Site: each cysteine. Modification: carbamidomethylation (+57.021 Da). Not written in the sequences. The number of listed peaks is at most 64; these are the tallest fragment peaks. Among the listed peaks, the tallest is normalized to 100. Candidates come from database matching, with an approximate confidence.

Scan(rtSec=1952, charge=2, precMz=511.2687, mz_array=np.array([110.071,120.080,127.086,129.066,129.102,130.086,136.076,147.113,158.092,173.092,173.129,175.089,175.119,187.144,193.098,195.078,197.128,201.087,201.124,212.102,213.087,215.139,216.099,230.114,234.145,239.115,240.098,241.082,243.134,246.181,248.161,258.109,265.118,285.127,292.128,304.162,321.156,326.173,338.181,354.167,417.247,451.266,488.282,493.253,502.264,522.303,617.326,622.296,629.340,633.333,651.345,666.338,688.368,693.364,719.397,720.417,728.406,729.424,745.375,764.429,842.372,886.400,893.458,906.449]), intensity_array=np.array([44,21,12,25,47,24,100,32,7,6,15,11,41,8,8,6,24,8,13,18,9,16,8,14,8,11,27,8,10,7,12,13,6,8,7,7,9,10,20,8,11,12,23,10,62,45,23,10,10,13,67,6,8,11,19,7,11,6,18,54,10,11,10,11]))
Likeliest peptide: QEIEALYR
Estimated confidence: near certain, 99%
Modified residues: none | Theoretical neutral mass: 1020.5240 Da | Error: -1.1 ppm | Intensity explained: 48% | Bond coverage: 6 of 7 | Order taken from the database: Q1-E2
Assigned peaks: 136.076 is immonium Y, 158.092 is y1-NH3, 173.092 is int(EA-CO), 175.119 is y1, 201.087 is int(EA), 215.139 is int(EI-CO), 230.114 is a2, 240.098 is b2-H2O, 241.082 is b2-NH3, 243.134 is int(EI), 258.109 is b2, 321.156 is y2-NH3, 326.173 is y5++, 338.181 is y2, 354.167 is b3-NH3, 451.266 is y3, 502.264 is prec-H2O++, 522.303 is y4, 633.333 is y5-H2O, 651.345 is y5, 666.338 is b6-H2O, 764.429 is y6

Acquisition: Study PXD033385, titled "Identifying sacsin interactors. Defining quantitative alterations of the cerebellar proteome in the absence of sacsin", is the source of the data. Organisms in this study: Homo sapiens and Mus musculus. Conditions of this sample: strain: C57BL/6; material: cerebellum; genotype: wild type; extract: whole tissue lysate (8 M urea); method: Orbitrap Exploris 480. The digest was prepared with trypsin. Which fragmentation method? HCD.